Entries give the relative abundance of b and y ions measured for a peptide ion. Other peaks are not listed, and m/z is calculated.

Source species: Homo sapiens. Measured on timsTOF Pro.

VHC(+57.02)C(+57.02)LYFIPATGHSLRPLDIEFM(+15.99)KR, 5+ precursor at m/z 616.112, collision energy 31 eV
397.165:30 [b3]|557.196:70 [b4]|597.318:76 [y4]|670.280:67 [b5]
726.360:65 [y5]|760.916:100 [y12++]|833.343:28 [b6]|943.999:72 [y16++]
980.412:48 [b7]|992.525:32 [y17++]

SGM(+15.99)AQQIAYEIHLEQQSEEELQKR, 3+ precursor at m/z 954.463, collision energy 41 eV
292.096:66 [b3]|363.133:28 [b4]|431.272:100 [y3]|491.192:52 [b5]
544.357:83 [y4]|573.791:90 [y9++]|619.250:79 [b6]|637.820:50 [y10++]
702.342:62 [y11++]|732.334:76 [b7]|802.442:64 [y6]|803.372:92 [b8]
827.413:41 [y13++]|883.955:92 [y14++]|922.436:61 [b16++]|931.484:32 [y7]
948.477:55 [y15++]|966.435:43 [b9]|1018.516:65 [y8]|1030.008:65 [y16++]
1030.473:39 [b18++]|1065.527:43 [y17++]|1095.478:46 [b10]|1122.069:84 [y18++]
1186.098:93 [y19++]|1250.127:49 [y20++]|1285.646:43 [y21++]|1403.676:79 [y11]

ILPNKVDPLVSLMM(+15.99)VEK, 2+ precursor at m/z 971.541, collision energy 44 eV
276.155:18 [y2]|566.366:39 [b5]|653.300:37 [y5]|665.434:72 [b6]
766.384:45 [y6]|780.461:100 [b7]|853.416:59 [y7]|1089.667:54 [b10]
1162.621:31 [y10]

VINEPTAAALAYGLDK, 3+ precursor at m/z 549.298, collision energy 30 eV
262.140:31 [y2]|327.203:76 [b3]|375.224:21 [y3]|432.245:57 [y4]
456.245:46 [b4]|496.774:39 [y10++]|547.298:8 [y11++]|595.309:100 [y5]
595.824:22 [y12++]|654.346:61 [b6]|666.346:41 [y6]|717.367:20 [y14++]
725.383:18 [b7]|779.430:54 [y7]|796.420:43 [b8]|850.467:9 [y8]
867.457:20 [b9]|921.504:19 [y9]|992.541:28 [y10]|1093.589:18 [y11]

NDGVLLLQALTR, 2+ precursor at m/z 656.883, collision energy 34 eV
230.077:46 [b2]|276.167:10 [y2]|287.099:34 [b3]|386.167:37 [b4]
389.251:10 [y3]|460.288:33 [y4]|499.251:12 [b5]|588.346:67 [y5]
612.335:14 [b6]|701.430:100 [y6]|725.419:8 [b7]|814.515:84 [y7]
853.478:3 [b8]|924.515:6 [b9]|927.599:68 [y8]|1026.667:10 [y9]
1083.688:12 [y10]|1198.715:5 [y11]

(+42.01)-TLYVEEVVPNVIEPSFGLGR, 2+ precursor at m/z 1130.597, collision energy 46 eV
232.140:34 [y2]|402.246:28 [y4]|420.213:27 [b3]|519.281:25 [b4]
549.314:37 [y5]|648.324:42 [b5]|733.399:44 [y7]|777.367:100 [b6]
862.442:6 [y8]|876.435:37 [b7]|975.503:31 [b8]|975.526:30 [y9]
1188.637:13 [y11]|1285.667:46 [b11]|1285.690:41 [y12]|1384.758:23 [y13]